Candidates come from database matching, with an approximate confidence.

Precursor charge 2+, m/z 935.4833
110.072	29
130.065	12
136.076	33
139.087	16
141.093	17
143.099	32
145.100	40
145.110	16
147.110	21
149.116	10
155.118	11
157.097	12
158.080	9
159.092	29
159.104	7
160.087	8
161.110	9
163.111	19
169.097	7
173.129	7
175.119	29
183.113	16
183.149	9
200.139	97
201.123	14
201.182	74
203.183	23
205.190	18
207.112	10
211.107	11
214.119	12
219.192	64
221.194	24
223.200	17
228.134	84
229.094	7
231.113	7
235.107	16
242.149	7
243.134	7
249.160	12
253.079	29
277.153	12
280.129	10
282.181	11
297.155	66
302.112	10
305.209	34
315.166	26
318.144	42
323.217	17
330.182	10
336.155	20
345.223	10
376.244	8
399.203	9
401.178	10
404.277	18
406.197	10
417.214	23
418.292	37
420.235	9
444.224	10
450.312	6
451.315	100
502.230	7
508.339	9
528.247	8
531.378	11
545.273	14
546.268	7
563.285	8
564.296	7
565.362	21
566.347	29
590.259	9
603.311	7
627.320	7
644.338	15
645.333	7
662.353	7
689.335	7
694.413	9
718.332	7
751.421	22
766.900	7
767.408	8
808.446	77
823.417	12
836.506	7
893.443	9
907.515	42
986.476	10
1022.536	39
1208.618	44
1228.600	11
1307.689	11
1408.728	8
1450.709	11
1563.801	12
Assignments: immonium W at 159.092, a2 at 200.139, b2-NH3 at 211.107, int(VGG) at 214.119, b2 at 228.134, b3-H2O at 297.155, b3 at 315.166, int(SFT-H2O) at 318.144, int(SFT) at 336.155, int(VWD) at 401.178, b4-H2O at 444.224, y1 at 451.315, int(TVWD) at 502.230, b5-H2O at 545.273, b5 at 563.285, y2 at 566.347, b6-H2O at 644.338, b6-NH3 at 645.333, b6 at 662.353, y3 at 694.413, y4 at 751.421, y5 at 808.446, y6 at 907.515, y7 at 1022.536, y8 at 1208.618, y9 at 1307.689, y10 at 1408.728
Potential peptides:
* NISFTVWDVGGQDK[+304.2054]	0.99
PTMs: an iTRAQ 8-plex tag on K14
Formula: C77[13C]7H128N21[15N]O26
Calculated monoisotopic mass: 1868.9575 Da

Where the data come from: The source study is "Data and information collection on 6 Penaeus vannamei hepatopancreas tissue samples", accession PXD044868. Organism of origin: Penaeus vannamei. Experimental condition: material: hepatopancreas; treatment: white spot syndrome virus infection; time: 12 h post infection. Proteins were proteolysed with trypsin. Source instrument: Q Exactive HF.